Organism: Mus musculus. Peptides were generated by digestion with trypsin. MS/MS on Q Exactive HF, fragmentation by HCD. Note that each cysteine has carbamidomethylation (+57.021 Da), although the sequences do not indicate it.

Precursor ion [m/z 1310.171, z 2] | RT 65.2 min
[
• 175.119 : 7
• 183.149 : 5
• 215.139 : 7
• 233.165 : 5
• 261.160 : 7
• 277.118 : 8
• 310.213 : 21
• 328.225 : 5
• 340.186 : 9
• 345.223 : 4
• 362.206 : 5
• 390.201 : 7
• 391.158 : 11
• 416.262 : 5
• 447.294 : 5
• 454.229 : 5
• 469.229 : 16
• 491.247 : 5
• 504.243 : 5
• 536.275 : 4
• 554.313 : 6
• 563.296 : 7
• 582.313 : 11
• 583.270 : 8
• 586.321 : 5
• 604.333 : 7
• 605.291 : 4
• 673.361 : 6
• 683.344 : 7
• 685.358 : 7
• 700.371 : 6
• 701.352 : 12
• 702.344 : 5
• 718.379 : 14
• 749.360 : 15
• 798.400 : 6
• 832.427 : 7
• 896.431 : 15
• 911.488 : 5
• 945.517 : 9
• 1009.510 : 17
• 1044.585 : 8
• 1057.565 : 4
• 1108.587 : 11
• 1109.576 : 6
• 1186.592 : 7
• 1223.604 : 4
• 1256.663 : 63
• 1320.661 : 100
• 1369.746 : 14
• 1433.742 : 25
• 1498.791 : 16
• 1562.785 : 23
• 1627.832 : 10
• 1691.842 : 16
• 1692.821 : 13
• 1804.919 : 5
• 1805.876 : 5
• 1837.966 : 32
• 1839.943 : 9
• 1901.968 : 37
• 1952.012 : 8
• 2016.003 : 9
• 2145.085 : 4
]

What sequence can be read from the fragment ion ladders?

The 2+ precursor at m/z 1310.171 corresponds to a neutral mass of 2618.327 Da.

The y ladder begins at 19.018 (water plus a proton) and is read from the C-terminus:
y1 175.119: +156.101 = R
y3 345.223: +170.104 = possibly A + V, or G + L/I
y4 416.262: +71.039 = A
y5 563.296: +147.034 = M(+15.99)
y? 749.360: +186.064 = possibly W, or A + D, or E + G
y? 896.431: +147.071 = F
y? 1009.510: +113.079 = L/I
y? 1108.587: +99.077 = V
y? 1223.604: +115.017 = D
y? 1320.661: +97.057 = P
y? 1433.742: +113.081 = L/I
y? 1562.785: +129.043 = E
y? 1691.842: +129.057 = E
y? 1804.919: +113.077 = L/I
y? 1901.968: +97.049 = P
y? 2016.003: +114.035 = N
The last y ion falls 603.33 short of MH+, which corresponds to a gap, left open

Reading from the N-terminal end, the b series starts at a proton (1.007):
b2 215.139: +214.132 = possibly L/I + T
b3 328.225: +113.086 = L/I
b5 604.333: +276.108 = possibly E + F
b6 718.379: +114.046 = N
b? 1057.565: +339.186 = a gap, left open
b? 1186.592: +129.027 = E

Sequence with mass gaps: [214.132 Da]L[276.108 Da]NPLEELPDVLF[186.064 Da]M(+15.99)A[170.104 Da]R. Any L could be I.

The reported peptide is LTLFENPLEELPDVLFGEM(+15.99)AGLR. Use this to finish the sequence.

LT weighs 214.132, for the gap of 214.132.
FE weighs 276.111, for the gap of 276.108.
GE weighs 186.064, for the gap of 186.064.
GL weighs 170.106, for the gap of 170.104.
Total: 2618.330 Da calculated, 2618.327 Da from the precursor.

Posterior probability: 0.99
Matched peaks:
mz,ion
175.12,y1
215.14,b2
233.17,int(LF-CO)
261.16,int(LF)
277.12,int(FE)
310.21,b3-H2O
328.23,b3
340.19,int(PLE)
345.22,y3
362.21,int(TLF)
390.20,int(LFE)
391.16,int(FEN)
416.26,y4
454.23,int(ENPL)
469.23,int(PLEE)
491.25,int(TLFE)
504.24,int(LFEN)
563.30,y5
582.31,int(PLEEL)
586.32,b5-H2O
604.33,b5
685.36,y7-CH4SO
700.37,b6-H2O
701.35,b6-NH3
718.38,b6
749.36,y7
798.40,b7-NH3
832.43,y8-CH4SO
896.43,y8
911.49,b8-NH3
945.52,y9-CH4SO
1009.51,y9
1044.59,y10-CH4SO
1057.57,b9
1108.59,y10
1186.59,b10
1223.60,y11
1256.66,y12-CH4SO
1320.66,y12
1369.75,y13-CH4SO
1433.74,y13
1498.79,y14-CH4SO
1562.79,y14
1627.83,y15-CH4SO
1691.84,y15
1804.92,y16
1837.97,y17-CH4SO
1901.97,y17
1952.01,y18-CH4SO
2016.00,y18
2145.09,y19